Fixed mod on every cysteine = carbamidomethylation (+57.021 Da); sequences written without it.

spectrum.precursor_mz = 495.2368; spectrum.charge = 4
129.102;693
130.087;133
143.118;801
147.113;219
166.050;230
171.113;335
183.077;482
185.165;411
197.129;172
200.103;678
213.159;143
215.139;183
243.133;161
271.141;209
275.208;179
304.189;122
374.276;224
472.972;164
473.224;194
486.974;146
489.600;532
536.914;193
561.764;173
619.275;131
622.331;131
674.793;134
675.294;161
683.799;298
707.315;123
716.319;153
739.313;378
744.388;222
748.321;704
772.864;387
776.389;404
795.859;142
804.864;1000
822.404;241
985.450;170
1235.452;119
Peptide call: AQAVLEEDHYGM(+15.99)EDVKK
Probability: 0.99
Mods: oxidation on M12; Chemical formula: C84H132N22O31S; Calculated mass: 1976.9150 Da; Intensity explained: 77%; Source protein: Lon protease homolog, mitochondrial (LONP1, P36776); Protein positions: 483-499; Order not shown by the fragments: A1-Q2, H9-Y10, G11-D14
Matched peaks: [(147.113, "y1 +K"), (275.208, "y2 +K"), (374.276, "y3 +V"), (822.404, "y7"), (561.764, "y9(2+) +HY"), (619.275, "y10(2+) +D"), (683.799, "y11(2+) +E"), (748.321, "y12(2+) +E"), (804.864, "y13(2+) +L"), (536.914, "y13(3+)"), (200.103, "b2 +AQ"), (271.141, "b3 +A"), (129.102, "y1-18"), (130.087, "y1-17"), (674.793, "y11-18(2+)"), (675.294, "y11-17(2+)"), (716.319, "y12-64(2+)"), (739.313, "y12-18(2+)"), (772.864, "y13-64(2+)"), (795.859, "y13-18(2+)"), (183.077, "b2-17"), (143.118, "AV-28 internal"), (171.113, "AV internal"), (185.165, "VL-28 internal"), (213.159, "VL internal"), (215.139, "LE-28 internal"), (243.133, "LE internal")]

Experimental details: Taxon: Homo sapiens. Protein cleavage by trypsin. The peptide ions were fragmented by HCD.